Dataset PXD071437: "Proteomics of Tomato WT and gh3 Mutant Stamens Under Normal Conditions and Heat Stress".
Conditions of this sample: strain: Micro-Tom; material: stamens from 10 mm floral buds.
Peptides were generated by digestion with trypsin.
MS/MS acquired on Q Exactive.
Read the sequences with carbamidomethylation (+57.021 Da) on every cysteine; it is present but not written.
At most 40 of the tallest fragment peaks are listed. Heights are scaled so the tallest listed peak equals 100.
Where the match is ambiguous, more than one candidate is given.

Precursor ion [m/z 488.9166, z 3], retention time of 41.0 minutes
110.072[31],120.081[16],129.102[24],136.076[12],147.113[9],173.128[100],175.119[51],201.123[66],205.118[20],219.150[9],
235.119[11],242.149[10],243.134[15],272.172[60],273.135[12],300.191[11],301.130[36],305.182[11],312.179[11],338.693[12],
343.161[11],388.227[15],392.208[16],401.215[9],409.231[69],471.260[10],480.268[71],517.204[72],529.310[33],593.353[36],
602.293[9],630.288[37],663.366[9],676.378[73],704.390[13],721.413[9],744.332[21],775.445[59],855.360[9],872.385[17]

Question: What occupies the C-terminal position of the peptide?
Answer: Arginine (R).

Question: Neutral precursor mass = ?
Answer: 1463.728 Da = 3 × (m/z − 1.00728).

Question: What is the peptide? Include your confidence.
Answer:
#1 HYTDINQLAPHR - confident, 99%

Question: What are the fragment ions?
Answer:
175.119: y1
312.179: y2
409.231: y3
205.118: y3²⁺
480.268: y4
593.353: y5
721.413: y6
301.130: b2
517.204: b4
630.288: b5
744.332: b6
872.385: b7
392.208: y3-NH3
704.390: y6-NH3
855.360: b7-NH3
273.135: a2
602.293: a5
235.119: internal PH
242.149: internal QL
343.161: internal DIN
110.072: Imm-H
136.076: Imm-Y

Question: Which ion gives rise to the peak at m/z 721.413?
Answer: The peak at m/z 721.413 is the ion y6, which here means the last 6 residues (QLAPHR), charge 1+.

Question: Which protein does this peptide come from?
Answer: inorganic diphosphatase (A0A3Q7IRG5), residues 121 to 132.

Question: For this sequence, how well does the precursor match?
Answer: Theoretical m/z 488.9163; mass error +0.7 ppm.